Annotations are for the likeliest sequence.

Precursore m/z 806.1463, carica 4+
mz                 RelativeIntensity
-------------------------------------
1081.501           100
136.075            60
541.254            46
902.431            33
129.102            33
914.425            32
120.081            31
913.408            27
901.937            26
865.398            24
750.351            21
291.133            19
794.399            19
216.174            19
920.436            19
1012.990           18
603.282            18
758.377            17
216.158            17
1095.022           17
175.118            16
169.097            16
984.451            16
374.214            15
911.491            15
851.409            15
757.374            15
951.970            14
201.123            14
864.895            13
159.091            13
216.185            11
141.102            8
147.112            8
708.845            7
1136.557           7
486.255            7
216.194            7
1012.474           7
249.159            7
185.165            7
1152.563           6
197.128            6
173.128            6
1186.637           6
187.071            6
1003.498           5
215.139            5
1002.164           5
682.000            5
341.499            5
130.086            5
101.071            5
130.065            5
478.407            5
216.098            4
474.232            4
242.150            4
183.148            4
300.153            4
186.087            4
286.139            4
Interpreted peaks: 101.071: Q immonium | 120.081: F immonium | 136.075: Y immonium | 141.102: internal PA-CO | 169.097: internal PA | 173.128: internal TV-CO | 175.118: y1 | 187.071: internal DA | 197.128: internal VP | 201.123: internal TV | 215.139: internal IT | 300.153: internal LGE | 374.214: y3 | 486.255: b4 | 541.254: y9++ | 603.282: y5 | 750.351: y6 | 757.374: b7 | 851.409: y15++ | 864.895: b16++ | 865.398: b16++ iso1 | 901.937: y16++ | 902.431: b8-H2O | 913.408: y7 | 914.425: b17++ | 920.436: b8 | 984.451: y8 | 1012.990: b19-NH3++ | 1081.501: y9 | 1095.022: y20++
Ranking: {"LKEDAEAYLGETVTDAVITVPAYFNDAQR with a sodium ion in place of a proton (+21.982 Da); the site is not settled": "90%"}
Precursor neutral mass: 3220.556 Da

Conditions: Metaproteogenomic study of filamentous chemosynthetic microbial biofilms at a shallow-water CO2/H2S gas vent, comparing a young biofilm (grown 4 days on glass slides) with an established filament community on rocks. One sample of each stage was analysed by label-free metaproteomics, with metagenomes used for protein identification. The proteins were cleaved with trypsin.